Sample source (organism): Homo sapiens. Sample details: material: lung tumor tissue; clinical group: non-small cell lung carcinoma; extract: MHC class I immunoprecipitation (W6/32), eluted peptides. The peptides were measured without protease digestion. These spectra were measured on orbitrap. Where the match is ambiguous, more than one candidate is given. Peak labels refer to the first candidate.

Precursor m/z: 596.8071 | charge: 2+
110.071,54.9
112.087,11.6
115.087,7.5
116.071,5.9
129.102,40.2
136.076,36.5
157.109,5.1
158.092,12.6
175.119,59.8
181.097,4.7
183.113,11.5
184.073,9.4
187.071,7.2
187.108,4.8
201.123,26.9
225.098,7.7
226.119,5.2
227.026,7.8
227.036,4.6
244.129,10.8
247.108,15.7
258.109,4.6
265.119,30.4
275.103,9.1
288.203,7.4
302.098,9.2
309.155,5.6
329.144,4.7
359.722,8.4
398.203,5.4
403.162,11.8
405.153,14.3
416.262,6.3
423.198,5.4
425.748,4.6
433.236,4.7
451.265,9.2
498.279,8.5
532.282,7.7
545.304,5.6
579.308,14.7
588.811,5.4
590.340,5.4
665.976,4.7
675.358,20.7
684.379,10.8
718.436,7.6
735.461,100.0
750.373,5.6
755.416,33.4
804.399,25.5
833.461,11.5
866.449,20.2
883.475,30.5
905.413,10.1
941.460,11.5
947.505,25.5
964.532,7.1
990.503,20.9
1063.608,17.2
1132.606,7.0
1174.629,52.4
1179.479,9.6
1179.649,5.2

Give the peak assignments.
| m/z | ion |
|---|---|
| 175.119 | y1 +R |
| 288.203 | y2 +L |
| 416.262 | y3 +Q |
| 545.304 | y4 +E |
| 532.282 | y8²⁺ |
| 905.413 | b7 |
| 157.109 | y1-H2O |
| 158.092 | y1-NH3 |
| 684.379 | y5-NH3 |
| 755.416 | y6-NH3 |
| 883.475 | y7-NH3 |
| 275.103 | b2-H2O |
| 403.162 | b3-H2O |
| 265.119 | a2 |
| 112.087 | imm(R-NH3) |
| 136.076 | imm(Y) |

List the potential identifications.
EYQAREQLR (confidence 99%)

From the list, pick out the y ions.
y1, y2, y3, y4 and y8.

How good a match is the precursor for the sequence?
Expected m/z 596.8071; deviation 0.0 ppm.